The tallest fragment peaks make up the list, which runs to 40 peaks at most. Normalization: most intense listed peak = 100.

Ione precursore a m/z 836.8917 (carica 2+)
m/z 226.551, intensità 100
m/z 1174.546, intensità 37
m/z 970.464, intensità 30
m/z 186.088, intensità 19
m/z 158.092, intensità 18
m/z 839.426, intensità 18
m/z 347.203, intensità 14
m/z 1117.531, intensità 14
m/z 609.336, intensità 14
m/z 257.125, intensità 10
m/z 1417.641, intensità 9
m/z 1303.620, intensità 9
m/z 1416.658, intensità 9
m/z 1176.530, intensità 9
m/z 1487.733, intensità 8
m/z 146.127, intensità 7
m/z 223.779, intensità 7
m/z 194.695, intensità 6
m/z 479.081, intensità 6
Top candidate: NAANQGFMTEYVATR
Certainty: 0.99
Modifications: none; Precursor mass error: +0.8 ppm; Bonds covered: 8 of 14; Protein match: Protein kinase domain-containing protein (FOMPIDRAFT_1024553, S8E5T7); Neutral mass: 1671.769 Da; Stretches of unproven order: N1-A2, N4-Q5, T9-E10, Y11-V12, A13-R15
Explained peaks:
- y10, 1174.546
- y8, 970.464
- b2, 186.088
- a2, 158.092
- y7, 839.426
- y3, 347.203
- y9, 1117.531
- y5, 609.336
- b3, 257.125
- y12, 1416.658

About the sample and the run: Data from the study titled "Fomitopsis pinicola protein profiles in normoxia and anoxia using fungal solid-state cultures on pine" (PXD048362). Sample source (organism): Fomitopsis pinicola. Proteolysis was carried out with trypsin. Tandem mass spectra were obtained on Orbitrap Exploris 480.